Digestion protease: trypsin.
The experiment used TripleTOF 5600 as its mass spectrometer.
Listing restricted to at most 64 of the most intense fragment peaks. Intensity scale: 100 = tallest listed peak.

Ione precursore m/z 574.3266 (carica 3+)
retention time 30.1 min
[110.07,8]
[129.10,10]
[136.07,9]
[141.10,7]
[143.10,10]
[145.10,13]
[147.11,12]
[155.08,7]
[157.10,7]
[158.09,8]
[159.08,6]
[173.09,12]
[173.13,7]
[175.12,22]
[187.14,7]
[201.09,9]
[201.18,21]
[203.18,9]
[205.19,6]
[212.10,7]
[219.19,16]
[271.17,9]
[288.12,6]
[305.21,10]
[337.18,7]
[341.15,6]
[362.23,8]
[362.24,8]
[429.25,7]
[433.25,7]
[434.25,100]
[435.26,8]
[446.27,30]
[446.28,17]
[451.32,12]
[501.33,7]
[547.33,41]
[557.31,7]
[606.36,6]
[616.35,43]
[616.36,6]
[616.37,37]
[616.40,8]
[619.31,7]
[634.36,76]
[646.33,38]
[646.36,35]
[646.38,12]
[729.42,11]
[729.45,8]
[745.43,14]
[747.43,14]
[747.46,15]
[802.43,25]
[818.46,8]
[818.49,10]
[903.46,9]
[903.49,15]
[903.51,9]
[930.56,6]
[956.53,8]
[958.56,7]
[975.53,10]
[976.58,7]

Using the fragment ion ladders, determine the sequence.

For precursor m/z 574.3266 and charge 3+: neutral mass 1719.958 Da.

From the C-terminus, the y series, with water plus one proton (19.018) as its origin:
y1 175.12: +156.10 = R
y(n) 446.27: +271.15 = a gap of unknown composition
y(n) 646.36: +200.09 = perhaps A + E (order unknown)
y(n) 745.43: +99.07 = V
y(n) 802.43: +57.00 = G
y(n) 903.49: +101.06 = T
From the last y ion up to MH+: 817.48 = a gap of unknown composition

The b ladder begins at 1.007 (a proton) and is read from the N-terminus:
b1 434.25: +433.24 = E with the terminal +304.21
b2 547.33: +113.08 = L/I
b3 634.36: +87.03 = S
b4 747.46: +113.10 = L/I
b5 818.49: +71.03 = A
b(n) 976.58: +158.09 = a gap of unknown composition

Together the steps give [+304.2054]-ELSLATGV[200.09 Da][271.15 Da]R, with each open stretch written as its mass. Leu and Ile weigh the same, so both are written L.

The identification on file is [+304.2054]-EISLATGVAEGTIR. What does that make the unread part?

- AE: calculated 200.080, observed 200.09
- GTI: calculated 271.153, observed 271.15
Whole peptide: calculated 1719.967 Da, measured 1719.958.

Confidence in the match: high
Fragment ions:
175.12  y1
446.27  y4
646.36  y6
745.43  y7
802.43  y8
903.49  y9
434.25  b1
547.33  b2
634.36  b3
747.46  b4
818.49  b5
976.58  b7
158.09  y1-NH3
271.17  y2-NH3
429.25  y4-NH3
557.31  y5-H2O
956.53  y10-H2O
616.36  b3-H2O
729.45  b4-H2O
958.56  b7-H2O
129.10  int GV-CO
155.08  int AT-H2O
157.10  int GV
159.08  int TG
173.09  int AT
305.21  cleaved tag